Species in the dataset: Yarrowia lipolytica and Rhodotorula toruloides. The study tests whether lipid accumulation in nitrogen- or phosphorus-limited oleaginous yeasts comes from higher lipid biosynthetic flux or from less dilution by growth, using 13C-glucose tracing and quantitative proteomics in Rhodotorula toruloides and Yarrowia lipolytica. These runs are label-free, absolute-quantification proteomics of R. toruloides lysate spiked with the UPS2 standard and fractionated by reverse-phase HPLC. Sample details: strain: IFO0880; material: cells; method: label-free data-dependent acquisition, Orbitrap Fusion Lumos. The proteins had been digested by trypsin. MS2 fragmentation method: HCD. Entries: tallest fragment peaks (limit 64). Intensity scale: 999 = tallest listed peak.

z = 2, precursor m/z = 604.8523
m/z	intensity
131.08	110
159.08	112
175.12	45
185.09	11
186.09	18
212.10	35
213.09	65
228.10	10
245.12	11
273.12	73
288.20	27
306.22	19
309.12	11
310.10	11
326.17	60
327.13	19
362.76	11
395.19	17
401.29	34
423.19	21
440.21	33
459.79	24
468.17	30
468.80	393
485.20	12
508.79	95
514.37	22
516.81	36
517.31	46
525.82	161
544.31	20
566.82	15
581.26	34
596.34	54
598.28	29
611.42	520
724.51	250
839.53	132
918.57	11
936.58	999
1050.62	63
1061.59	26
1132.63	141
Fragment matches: a2 at 131.08 | b2 at 159.08 | y1 at 175.12 | internal PD-CO at 185.09 | internal AN at 186.09 | internal NP at 212.10 | internal PD at 213.09 | a3 at 245.12 | b3 at 273.12 | y2 at 288.20 | y5 2+ at 306.22 | internal PDL at 326.17 | internal NPD at 327.13 | y6 2+ at 362.76 | y3 at 401.29 | internal NPDL at 440.21 | y8-H2O 2+ at 459.79 | b5-NH3 at 468.17 | y8 2+ at 468.80 | b5 at 485.20 | y4 at 514.37 | y9-H2O 2+ at 516.81 | y9-NH3 2+ at 517.31 | y9 2+ at 525.82 | b6-NH3 at 581.26 | p-NH3 2+ at 596.34 | b6 at 598.28 | y5 at 611.42 | y6 at 724.51 | y7 at 839.53 | y8-H2O at 918.57 | y8 at 936.58 | y9 at 1050.62
Putative peptide: SANPDLPILIR
Reliability: confident, 99%
Monoisotopic mass: 1207.6925 Da
Explained intensity: 91%
Observed mass: 1207.690 Da